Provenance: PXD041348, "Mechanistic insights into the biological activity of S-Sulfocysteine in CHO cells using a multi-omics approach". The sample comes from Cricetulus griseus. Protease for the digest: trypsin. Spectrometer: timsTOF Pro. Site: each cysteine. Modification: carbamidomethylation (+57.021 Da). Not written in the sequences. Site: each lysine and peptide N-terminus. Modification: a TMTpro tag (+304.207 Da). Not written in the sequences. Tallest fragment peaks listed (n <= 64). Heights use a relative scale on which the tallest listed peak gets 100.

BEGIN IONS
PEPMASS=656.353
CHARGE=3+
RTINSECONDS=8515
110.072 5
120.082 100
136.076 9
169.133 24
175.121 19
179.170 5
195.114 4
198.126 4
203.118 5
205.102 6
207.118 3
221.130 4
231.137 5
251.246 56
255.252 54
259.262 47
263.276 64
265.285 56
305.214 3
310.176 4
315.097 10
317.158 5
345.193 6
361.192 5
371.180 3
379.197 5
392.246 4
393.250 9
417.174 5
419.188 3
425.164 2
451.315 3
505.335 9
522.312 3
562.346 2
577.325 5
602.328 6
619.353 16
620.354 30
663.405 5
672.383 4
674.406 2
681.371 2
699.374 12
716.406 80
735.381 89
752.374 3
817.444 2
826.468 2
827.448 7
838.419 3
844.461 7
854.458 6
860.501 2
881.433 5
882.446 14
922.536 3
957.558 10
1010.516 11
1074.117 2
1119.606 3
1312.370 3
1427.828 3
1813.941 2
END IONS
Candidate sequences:
  SLDDFQLQPPVTFR (high)
PTMs: only the fixed ones
Calculated mass: 1966.0485 Da
Explained intensity: 50%
Bond coverage: 11 of 13
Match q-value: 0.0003
Specificity: one end was not made by the enzyme
Residues whose order the peaks leave open: V11-F13
Fragment matches:
120.082 → immonium F
735.381 → b4
716.406 → y6
620.354 → b3
175.121 → y1
619.353 → y5
882.446 → b5
699.374 → y6-NH3
1010.516 → b6
957.558 → y8
505.335 → b2
844.461 → y7
827.448 → y7-NH3
602.328 → y5-NH3
854.458 → a5
203.118 → y3-H2O++
195.114 → int PP
310.176 → y5++
392.246 → b1
305.214 → intact tag
522.312 → y4
826.468 → y7-H2O